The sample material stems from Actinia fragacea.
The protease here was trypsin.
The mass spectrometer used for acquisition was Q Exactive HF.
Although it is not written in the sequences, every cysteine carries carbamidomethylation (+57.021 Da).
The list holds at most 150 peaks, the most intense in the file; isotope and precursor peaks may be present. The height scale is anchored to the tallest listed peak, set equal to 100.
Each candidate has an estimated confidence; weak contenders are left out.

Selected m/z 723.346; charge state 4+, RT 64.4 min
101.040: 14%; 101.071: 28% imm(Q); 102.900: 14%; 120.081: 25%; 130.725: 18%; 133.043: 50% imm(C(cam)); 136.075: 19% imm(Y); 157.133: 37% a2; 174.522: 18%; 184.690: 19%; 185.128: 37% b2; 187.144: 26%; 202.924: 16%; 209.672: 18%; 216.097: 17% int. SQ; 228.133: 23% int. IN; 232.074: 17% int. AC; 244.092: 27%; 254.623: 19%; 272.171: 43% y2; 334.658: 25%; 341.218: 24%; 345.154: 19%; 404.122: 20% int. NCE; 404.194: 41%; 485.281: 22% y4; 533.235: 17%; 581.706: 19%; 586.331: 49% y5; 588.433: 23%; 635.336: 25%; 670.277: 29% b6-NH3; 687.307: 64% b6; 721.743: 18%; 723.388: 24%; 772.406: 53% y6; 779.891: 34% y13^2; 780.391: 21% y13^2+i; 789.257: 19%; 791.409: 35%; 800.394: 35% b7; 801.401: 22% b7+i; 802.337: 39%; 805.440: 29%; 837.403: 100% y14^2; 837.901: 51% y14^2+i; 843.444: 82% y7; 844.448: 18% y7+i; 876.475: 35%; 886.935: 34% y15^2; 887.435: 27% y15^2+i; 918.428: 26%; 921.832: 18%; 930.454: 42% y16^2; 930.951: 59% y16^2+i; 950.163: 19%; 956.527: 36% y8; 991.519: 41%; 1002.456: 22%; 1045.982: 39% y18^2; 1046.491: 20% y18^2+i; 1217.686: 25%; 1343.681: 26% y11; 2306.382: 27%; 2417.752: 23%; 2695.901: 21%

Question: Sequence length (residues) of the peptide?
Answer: Residue count: 25.

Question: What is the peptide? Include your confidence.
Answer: AINCEVIACSVDSQYSHLAWTNVPR (0.99)

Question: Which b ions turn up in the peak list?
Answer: b2, b6 and b7.